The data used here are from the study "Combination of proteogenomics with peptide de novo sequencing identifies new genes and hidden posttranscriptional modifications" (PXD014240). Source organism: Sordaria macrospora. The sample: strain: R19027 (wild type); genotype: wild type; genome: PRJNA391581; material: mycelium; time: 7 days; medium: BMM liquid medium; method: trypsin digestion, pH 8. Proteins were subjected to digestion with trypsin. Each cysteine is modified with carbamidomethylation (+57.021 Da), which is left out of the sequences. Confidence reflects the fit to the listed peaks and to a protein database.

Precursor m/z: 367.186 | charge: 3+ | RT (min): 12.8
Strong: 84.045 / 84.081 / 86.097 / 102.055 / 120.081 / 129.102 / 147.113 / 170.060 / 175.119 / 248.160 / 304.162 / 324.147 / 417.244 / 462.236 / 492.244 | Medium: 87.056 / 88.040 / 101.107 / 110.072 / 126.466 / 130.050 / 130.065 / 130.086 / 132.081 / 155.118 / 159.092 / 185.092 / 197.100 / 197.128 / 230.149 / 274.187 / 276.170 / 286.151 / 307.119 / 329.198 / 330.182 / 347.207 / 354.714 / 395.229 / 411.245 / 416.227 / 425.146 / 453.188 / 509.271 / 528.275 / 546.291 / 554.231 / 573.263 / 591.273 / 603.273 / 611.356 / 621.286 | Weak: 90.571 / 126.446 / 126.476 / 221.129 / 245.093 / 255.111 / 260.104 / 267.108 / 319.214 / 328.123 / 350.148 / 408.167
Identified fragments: [(147.113, "y1 +K"), (248.160, "y2 +T"), (395.229, "y3 +F"), (509.271, "y4 +N"), (276.170, "b2 +KF"), (347.207, "b3 +A"), (462.236, "b4 +D"), (591.273, "b5 +E"), (129.102, "y1-H2O"), (130.086, "y1-NH3"), (230.149, "y2-H2O"), (492.244, "y4-NH3"), (621.286, "y5-NH3"), (329.198, "b3-H2O"), (330.182, "b3-NH3"), (573.263, "b5-H2O"), (101.107, "a1"), (319.214, "a3"), (84.045, "immonium E-H2O"), (84.081, "immonium K-NH3"), (87.056, "immonium N"), (88.040, "immonium D"), (102.055, "immonium E"), (120.081, "immonium F")]
Suggested sequence: KFADENFTK 0.99
Calculated mass: 1098.5346 Da
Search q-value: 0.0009
Protein match: Peptidyl-prolyl cis-trans isomerase (SMACR_01404, A0A8S8ZUD7)
Protein positions: 137-145
Measured neutral mass: 1098.536 Da